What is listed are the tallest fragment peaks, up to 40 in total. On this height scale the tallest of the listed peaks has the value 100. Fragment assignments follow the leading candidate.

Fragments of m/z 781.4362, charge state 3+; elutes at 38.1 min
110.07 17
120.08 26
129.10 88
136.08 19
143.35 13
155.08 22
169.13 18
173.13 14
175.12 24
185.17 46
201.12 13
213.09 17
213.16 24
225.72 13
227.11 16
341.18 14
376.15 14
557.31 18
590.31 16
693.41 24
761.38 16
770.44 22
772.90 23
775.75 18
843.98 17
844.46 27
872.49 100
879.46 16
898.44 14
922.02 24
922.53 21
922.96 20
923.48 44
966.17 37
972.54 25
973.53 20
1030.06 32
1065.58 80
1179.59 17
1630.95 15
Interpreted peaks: [(175.12, "y1 +R"), (770.44, "y14 2+"), (843.98, "y15 2+ +F"), (872.49, "y16 2+ +G"), (922.02, "y17 2+ +V"), (972.54, "y18 2+ +T"), (1030.06, "y19 2+ +D"), (1065.58, "y20 2+ +A"), (213.16, "b2 +LV"), (185.17, "a2"), (173.13, "int TV-CO"), (201.12, "int TV"), (120.08, "F immonium")]
Call: LVADTVGFTSLPEALRQVAQAR [probable]
Modifications: none
Precursor mass error: +4.9 ppm
Explained intensity: 43%
Cleavages seen: 8 of 21
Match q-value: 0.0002
From protein: Probable cell division protein WhiA (whiA, A0A8S0W1P9)
Protein's organism: Acididesulfobacillus acetoxydans
Observed mass: 2341.287 Da

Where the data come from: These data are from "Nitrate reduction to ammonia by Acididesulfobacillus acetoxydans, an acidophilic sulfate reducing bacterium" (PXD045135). The specimen is from Acididesulfobacillus acetoxydans. Sample conditions: strain: DSM 29876; material: cells; medium: anoxic basal medium with glycerol and yeast extract; time: mid-exponential phase; treatment: nitrate as electron acceptor (20 mM nitrate). Digestion enzyme: trypsin. Fragment spectra were generated by HCD and measured on Orbitrap Exploris 480.